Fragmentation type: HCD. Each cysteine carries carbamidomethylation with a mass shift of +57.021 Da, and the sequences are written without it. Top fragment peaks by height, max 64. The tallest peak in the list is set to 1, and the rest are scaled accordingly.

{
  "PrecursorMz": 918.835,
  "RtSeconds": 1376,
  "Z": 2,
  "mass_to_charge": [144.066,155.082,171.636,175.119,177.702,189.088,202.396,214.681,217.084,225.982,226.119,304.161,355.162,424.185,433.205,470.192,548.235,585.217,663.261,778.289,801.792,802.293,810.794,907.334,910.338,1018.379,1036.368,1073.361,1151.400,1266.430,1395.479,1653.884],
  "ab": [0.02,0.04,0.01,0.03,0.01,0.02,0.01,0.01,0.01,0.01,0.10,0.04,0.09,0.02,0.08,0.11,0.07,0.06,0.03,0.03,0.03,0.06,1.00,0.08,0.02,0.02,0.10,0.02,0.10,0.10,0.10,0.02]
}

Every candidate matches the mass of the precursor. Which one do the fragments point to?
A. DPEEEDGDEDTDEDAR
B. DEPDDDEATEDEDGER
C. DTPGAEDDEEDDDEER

C, DTPGAEDDEEDDDEER. b and y ions matched to peaks: 1 for A, 2 for B and 13 for C.

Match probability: 0.99
Explained peaks: PG internal 155.08, y1 175.12, a2 189.09, b2 217.08, PGA internal 226.12, y2 304.16, PGAE internal 355.16, b5-H2O 424.19, y3 433.21, PGAED internal 470.19, y4 548.24, PGAEDD internal 585.22, y5 663.26, y6 778.29, y14-H2O++ 801.79, y14-NH3++ 802.29, y14++ 810.79, y7 907.33, y8-H2O 1018.38, y8 1036.37, y9 1151.40, y10 1266.43, y11 1395.48